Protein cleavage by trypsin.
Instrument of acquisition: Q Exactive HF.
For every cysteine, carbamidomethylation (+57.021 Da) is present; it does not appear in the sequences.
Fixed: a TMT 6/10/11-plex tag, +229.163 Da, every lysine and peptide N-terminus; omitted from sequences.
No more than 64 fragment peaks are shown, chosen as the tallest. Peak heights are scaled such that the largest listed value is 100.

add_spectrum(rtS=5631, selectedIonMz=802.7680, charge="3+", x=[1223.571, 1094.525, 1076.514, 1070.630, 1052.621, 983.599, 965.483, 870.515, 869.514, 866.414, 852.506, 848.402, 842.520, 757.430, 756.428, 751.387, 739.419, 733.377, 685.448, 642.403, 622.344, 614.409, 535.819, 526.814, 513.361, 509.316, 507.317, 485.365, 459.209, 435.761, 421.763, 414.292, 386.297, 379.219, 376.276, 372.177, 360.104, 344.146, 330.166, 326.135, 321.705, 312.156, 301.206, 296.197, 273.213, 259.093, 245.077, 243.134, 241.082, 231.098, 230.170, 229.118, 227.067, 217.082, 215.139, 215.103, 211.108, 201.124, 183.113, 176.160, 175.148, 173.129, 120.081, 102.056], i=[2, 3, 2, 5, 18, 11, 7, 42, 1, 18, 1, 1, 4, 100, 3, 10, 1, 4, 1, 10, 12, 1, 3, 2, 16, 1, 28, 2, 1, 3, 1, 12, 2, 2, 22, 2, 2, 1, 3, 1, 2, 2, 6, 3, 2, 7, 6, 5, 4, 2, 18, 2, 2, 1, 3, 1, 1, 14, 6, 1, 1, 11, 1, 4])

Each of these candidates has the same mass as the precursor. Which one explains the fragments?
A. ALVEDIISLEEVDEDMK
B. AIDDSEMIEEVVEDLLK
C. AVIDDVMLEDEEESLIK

A, that is, ALVEDIISLEEVDEDMK. How many b and y ions match? 16 for A, 3 for B and 3 for C.

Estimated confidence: near certain
Annotation:
376.276	y(1)
507.317	y(2)
622.344	y(3)
751.387	y(4)
866.414	y(5)
965.483	y(6)
1094.525	y(7)
1223.571	y(8)
301.206	b(1)
414.292	b(2)
513.361	b(3)
642.403	b(4)
757.430	b(5)
870.515	b(6)
983.599	b(7)
1070.630	b(8)
733.377	y(4)-H2O
848.402	y(5)-H2O
1076.514	y(7)-H2O
739.419	b(5)-H2O
852.506	b(6)-H2O
1052.621	b(8)-H2O
273.213	a(1)
386.297	a(2)
485.365	a(3)
614.409	a(4)
842.520	a(6)
173.129	internal IS-CO
183.113	internal IS-H2O
201.124	internal IS
211.108	internal VE-H2O
215.103	internal VD
215.139	internal LE-CO
217.082	internal ED-CO
227.067	internal ED-H2O
229.118	internal VE
231.098	internal EE-CO
241.082	internal EE-H2O
243.134	internal LE
245.077	internal ED
259.093	internal EE
312.156	internal SLE-H2O
326.135	internal VED-H2O
330.166	internal SLE
344.146	internal VED
360.104	internal DED
372.177	internal LEE
459.209	internal SLEE
102.056	imm(E)
230.170	whole tag